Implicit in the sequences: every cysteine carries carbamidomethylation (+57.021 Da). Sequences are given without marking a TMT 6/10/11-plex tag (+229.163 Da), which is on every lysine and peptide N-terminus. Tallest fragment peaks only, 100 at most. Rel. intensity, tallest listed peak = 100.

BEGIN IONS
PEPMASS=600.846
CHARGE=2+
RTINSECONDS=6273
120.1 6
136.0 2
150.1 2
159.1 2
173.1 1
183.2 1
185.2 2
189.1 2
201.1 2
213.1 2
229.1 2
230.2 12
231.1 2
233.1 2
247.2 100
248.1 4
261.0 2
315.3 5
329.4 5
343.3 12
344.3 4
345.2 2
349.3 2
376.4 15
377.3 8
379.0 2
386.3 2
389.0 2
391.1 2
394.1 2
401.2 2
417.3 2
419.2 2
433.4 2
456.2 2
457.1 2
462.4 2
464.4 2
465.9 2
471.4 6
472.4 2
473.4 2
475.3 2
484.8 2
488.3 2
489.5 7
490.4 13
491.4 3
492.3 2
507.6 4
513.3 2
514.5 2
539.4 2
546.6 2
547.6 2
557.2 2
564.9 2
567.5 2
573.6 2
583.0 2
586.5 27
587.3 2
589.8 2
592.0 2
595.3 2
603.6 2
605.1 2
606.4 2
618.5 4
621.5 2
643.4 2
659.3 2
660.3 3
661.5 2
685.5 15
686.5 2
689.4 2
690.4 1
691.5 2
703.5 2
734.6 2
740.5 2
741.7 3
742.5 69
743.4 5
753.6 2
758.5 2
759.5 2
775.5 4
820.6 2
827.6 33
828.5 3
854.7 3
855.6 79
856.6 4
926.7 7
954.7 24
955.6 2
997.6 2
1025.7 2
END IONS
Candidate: IQDVGLVPM
How sure: almost certain, 99%
Close rivals: n/a
Modifications: only the fixed ones | Matched intensity: 66% | Cleavages seen: 8 of 8 | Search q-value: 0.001 | Peptide ends: one end was not made by the enzyme
Peaks accounted for: y1 at 150.1, y2-H2O at 229.1, y2-NH3 at 230.2, y2 at 247.2, a1 at 315.3, b1 at 343.3, b2 at 471.4, b2 isotope at 472.4, b3 at 586.5, b3 isotope at 587.3, b4 at 685.5, b4 isotope at 686.5, b5 at 742.5, b5 isotope at 743.4, a6 at 827.6, b6 at 855.6, b6 isotope at 856.6, a7 at 926.7, b7 at 954.7, b7 isotope at 955.6

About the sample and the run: The analysed material came from Homo sapiens. Protease used: trypsin. Precursors were fragmented using HCD; instrument: Orbitrap Fusion. The fragment scans are low resolution (about ±0.5 m/z).